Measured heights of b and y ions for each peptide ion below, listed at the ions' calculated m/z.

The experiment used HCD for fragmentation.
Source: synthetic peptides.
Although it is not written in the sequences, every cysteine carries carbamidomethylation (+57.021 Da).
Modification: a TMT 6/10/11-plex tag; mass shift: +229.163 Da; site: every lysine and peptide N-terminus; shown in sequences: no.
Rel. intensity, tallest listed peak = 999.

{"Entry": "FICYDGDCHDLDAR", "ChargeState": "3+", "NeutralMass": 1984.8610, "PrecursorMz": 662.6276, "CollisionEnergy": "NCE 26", "msms": [[175.119, 50, "y1"], [246.156, 959, "y2"], [361.183, 30, "y3"], [363.680, 100, "y6^2+"], [377.239, 40, "b1"], [443.695, 270, "y7^2+"], [474.267, 80, "y4"], [490.323, 100, "b2"], [501.209, 30, "y8^2+"], [529.720, 380, "y9^2+"], [587.233, 30, "y10^2+"], [589.294, 180, "y5"], [650.353, 150, "b3"], [668.765, 10, "y11^2+"], [699.294, 60, "b9^2+"], [726.353, 120, "y6"], [748.780, 20, "y12^2+"], [756.808, 200, "b10^2+"], [805.322, 20, "y13^2+"], [813.417, 20, "b4"], [870.863, 999, "b12^2+"], [886.384, 40, "y7"], [906.382, 20, "b13^2+"], [928.444, 240, "b5"], [985.465, 20, "b6"], [1001.411, 10, "y8"], [1058.432, 40, "y9"], [1100.492, 170, "b7"], [1173.459, 20, "y10"], [1260.523, 60, "b8"]]}

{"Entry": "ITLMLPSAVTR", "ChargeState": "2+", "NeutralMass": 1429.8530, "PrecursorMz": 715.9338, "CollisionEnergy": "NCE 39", "msms": [[175.119, 789, "y1"], [276.167, 120, "y2"], [343.254, 999, "b1"], [375.235, 60, "y3"], [444.302, 519, "b2"], [446.272, 70, "y4"], [533.304, 40, "y5"], [557.386, 529, "b3"], [630.357, 450, "y6"], [688.427, 839, "b4"], [743.441, 190, "y7"], [801.511, 659, "b5"], [874.482, 240, "y8"], [985.595, 50, "b7"], [987.566, 170, "y9"], [1056.632, 60, "b8"], [1088.613, 539, "y10"], [1155.701, 30, "b9"], [1256.749, 50, "b10"]]}

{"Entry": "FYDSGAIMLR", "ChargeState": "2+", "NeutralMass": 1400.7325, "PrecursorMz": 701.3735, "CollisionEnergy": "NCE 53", "msms": [[175.119, 999, "y1"], [288.203, 140, "y2"], [302.186, 10, "y5^2+"], [377.239, 539, "b1"], [419.243, 80, "y3"], [532.328, 20, "y4"], [540.302, 210, "b2"], [655.329, 589, "b3"], [660.386, 30, "y6"], [742.361, 250, "b4"], [747.418, 140, "y7"], [799.382, 529, "b5"], [862.445, 10, "y8"], [870.419, 150, "b6"]]}

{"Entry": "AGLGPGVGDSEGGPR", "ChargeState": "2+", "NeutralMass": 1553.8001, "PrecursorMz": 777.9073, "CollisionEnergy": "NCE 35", "msms": [[175.119, 180, "y1"], [272.172, 90, "y2"], [301.207, 400, "b1"], [329.193, 40, "y3"], [358.229, 490, "b2"], [386.215, 509, "y4"], [471.313, 559, "b3"], [514.244, 30, "y11^2+"], [515.257, 30, "y5"], [528.334, 430, "b4"], [602.289, 999, "y6"], [625.387, 20, "b5"], [682.409, 170, "b6"], [717.316, 40, "y7"], [774.338, 170, "y8"], [781.477, 170, "b7"], [838.498, 30, "b8"], [873.406, 40, "y9"], [930.428, 90, "y10"], [953.525, 480, "b9"], [1027.480, 310, "y11"], [1040.557, 50, "b10"], [1084.502, 509, "y12"], [1169.600, 180, "b11"], [1197.586, 120, "y13"], [1226.621, 50, "b12"], [1254.607, 260, "y14"], [1283.643, 110, "b13"]]}

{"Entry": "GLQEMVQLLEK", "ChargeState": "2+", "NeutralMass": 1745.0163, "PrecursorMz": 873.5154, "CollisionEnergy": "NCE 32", "msms": [[287.192, 250, "b1"], [376.276, 999, "y1"], [400.276, 420, "b2"], [505.318, 579, "y2"], [528.334, 410, "b3"], [618.402, 450, "y3"], [657.377, 539, "b4"], [731.486, 370, "y4"], [788.417, 569, "b5"], [859.545, 519, "y5"], [887.486, 579, "b6"], [958.613, 310, "y6"], [1015.544, 420, "b7"], [1089.654, 230, "y7"], [1128.628, 320, "b8"], [1218.697, 150, "y8"], [1241.713, 190, "b9"], [1346.755, 120, "y9"], [1370.755, 220, "b10"], [1459.839, 30, "y10"]]}

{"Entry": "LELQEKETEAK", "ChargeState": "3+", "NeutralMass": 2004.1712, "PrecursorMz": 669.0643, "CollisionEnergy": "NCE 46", "msms": [[343.254, 480, "b1"], [376.276, 350, "y1"], [447.313, 400, "y2"], [472.297, 999, "b2"], [576.355, 170, "y3"], [582.355, 60, "y6^2+"], [585.381, 310, "b3"], [600.374, 40, "b6^2+"], [646.877, 30, "y7^2+"], [664.895, 50, "b7^2+"], [677.403, 260, "y4"], [710.906, 20, "y8^2+"], [713.440, 330, "b4"], [715.419, 40, "b8^2+"], [767.448, 30, "y9^2+"], [779.940, 60, "b9^2+"], [806.446, 180, "y5"], [831.969, 30, "y10^2+"], [842.482, 240, "b5"], [1292.746, 20, "y7"], [1328.783, 20, "b7"]]}

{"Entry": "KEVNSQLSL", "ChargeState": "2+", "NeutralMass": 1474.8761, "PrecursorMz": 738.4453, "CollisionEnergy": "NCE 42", "msms": [[132.102, 100, "y1"], [219.134, 240, "y2"], [465.295, 709, "b4^2+"], [508.811, 759, "b5^2+"], [572.840, 999, "b6^2+"], [587.428, 130, "b1"], [629.382, 120, "b7^2+"], [672.898, 30, "b8^2+"], [716.471, 160, "b2"], [815.539, 60, "b3"], [929.582, 140, "b4"], [1016.614, 90, "b5"], [1144.673, 70, "b6"]]}

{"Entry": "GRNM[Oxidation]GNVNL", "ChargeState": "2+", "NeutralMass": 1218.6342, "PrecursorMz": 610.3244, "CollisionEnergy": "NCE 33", "msms": [[132.102, 56, "y1"], [246.145, 436, "y2"], [345.213, 70, "y3"], [352.689, 84, "b4^2+"], [381.200, 42, "b5^2+"], [438.221, 338, "b6^2+"], [443.293, 98, "b2"], [487.756, 366, "b7^2+"], [544.777, 999, "b8^2+"], [875.435, 84, "b6"], [974.504, 98, "b7"], [1088.547, 28, "b8"]]}

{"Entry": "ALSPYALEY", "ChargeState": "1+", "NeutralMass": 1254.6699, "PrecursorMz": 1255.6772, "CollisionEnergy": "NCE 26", "msms": [[301.207, 120, "b1"], [414.291, 300, "b2"], [495.245, 10, "y4"], [501.323, 769, "b3"], [598.376, 20, "b4"], [755.361, 260, "y6"], [761.440, 370, "b5"], [832.477, 769, "b6"], [842.393, 70, "y7"], [945.561, 809, "b7"], [955.477, 30, "y8"], [1074.603, 999, "b8"]]}

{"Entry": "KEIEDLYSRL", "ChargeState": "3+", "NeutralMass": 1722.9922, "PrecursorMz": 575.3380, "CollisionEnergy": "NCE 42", "msms": [[132.102, 20, "y1"], [288.203, 20, "y2"], [294.218, 40, "b1^2+"], [358.739, 210, "b2^2+"], [375.235, 20, "y3"], [415.281, 70, "b3^2+"], [479.802, 80, "b4^2+"], [537.316, 999, "b5^2+"], [538.298, 390, "y4"], [593.858, 220, "b6^2+"], [651.382, 180, "y5"], [675.389, 60, "b7^2+"], [716.471, 10, "b2"], [718.906, 40, "b8^2+"], [766.409, 40, "y6"], [895.452, 60, "y7"], [1008.536, 20, "y8"], [1073.624, 20, "b5"], [1137.579, 20, "y9"]]}

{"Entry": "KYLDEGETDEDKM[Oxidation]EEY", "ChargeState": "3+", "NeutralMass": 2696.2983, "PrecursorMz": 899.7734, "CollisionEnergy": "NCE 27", "msms": [[182.081, 40, "y1"], [294.218, 40, "b1^2+"], [375.749, 30, "b2^2+"], [432.291, 190, "b3^2+"], [489.805, 999, "b4^2+"], [554.326, 290, "b5^2+"], [582.837, 110, "b6^2+"], [587.428, 40, "b1"], [647.358, 440, "b7^2+"], [697.882, 240, "b8^2+"], [755.396, 549, "b9^2+"], [819.917, 220, "b10^2+"], [877.430, 609, "b11^2+"], [944.460, 200, "y5"], [978.602, 50, "b4"], [1056.059, 70, "b12^2+"], [1059.487, 70, "y6"], [1107.645, 30, "b5"], [1129.577, 40, "b13^2+"], [1188.529, 80, "y7"], [1293.709, 40, "b7"], [1303.556, 30, "y8"], [1404.604, 40, "y9"], [1719.710, 40, "y12"]]}

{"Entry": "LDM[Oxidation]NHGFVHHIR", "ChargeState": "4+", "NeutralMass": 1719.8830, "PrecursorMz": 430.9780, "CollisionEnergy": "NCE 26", "msms": [[175.119, 180, "y1"], [213.135, 999, "y3^2+"], [281.664, 200, "y4^2+"], [288.203, 330, "y2"], [331.198, 40, "y5^2+"], [334.851, 170, "y8^3+"], [343.254, 30, "b1"], [372.865, 30, "y9^3+"], [404.732, 50, "y6^2+"], [421.877, 120, "y10^3+"], [425.262, 679, "y3"], [428.713, 110, "b5^2+"], [432.883, 50, "b9^3+"], [433.243, 440, "y7^2+"], [457.224, 210, "b6^2+"], [458.281, 380, "b2"], [460.219, 10, "y11^3+"], [478.570, 30, "b10^3+"], [501.773, 210, "y8^2+"], [516.264, 10, "b11^3+"], [530.758, 380, "b7^2+"], [558.794, 40, "y9^2+"], [562.321, 170, "y4"], [580.292, 370, "b8^2+"], [605.317, 70, "b3"], [648.821, 150, "b9^2+"], [661.389, 40, "y5"], [689.825, 20, "y11^2+"], [719.360, 80, "b4"], [808.458, 20, "y6"], [865.479, 30, "y7"], [1060.508, 10, "b7"], [1159.577, 30, "b8"]]}